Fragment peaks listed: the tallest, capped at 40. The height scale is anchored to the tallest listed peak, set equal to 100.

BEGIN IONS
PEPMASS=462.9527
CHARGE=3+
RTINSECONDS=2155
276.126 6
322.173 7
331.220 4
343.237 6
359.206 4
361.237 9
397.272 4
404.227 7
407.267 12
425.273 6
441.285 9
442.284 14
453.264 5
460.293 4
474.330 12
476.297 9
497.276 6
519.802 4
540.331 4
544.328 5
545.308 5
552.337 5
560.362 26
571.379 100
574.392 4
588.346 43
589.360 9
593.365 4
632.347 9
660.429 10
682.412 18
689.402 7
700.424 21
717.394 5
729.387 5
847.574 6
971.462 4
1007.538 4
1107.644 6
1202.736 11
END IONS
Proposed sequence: ALKQFVEPLITK (firm, 99%)
Modifications: none
Molecular formula: C66H111N15O17
Monoisotopic mass: 1385.8282 Da
Precursor error: +5.8 ppm
Backbone bonds with an ion: 6 of 11
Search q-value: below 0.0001
Taxon: Flavobacterium johnsoniae
Measured neutral mass: 1385.836 Da
Residues the ladder does not order: A1-L2, K3-Q4, L9-K12
Ions assigned: 571.379: y5; 588.346: b5; 700.424: y6; 682.412: y6-H2O; 474.330: y4; 1202.736: y10; 441.285: b4; 404.227: internal KQF; 343.237: y3-H2O; 425.273: internal PLIT

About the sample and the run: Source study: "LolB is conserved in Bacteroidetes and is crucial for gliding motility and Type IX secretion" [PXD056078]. Organism of origin: Flavobacterium johnsoniae. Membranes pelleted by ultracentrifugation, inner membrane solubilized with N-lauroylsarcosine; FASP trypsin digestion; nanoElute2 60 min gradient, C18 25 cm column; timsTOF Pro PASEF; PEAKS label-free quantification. Proteins were proteolysed with trypsin. Instrument = timsTOF Pro.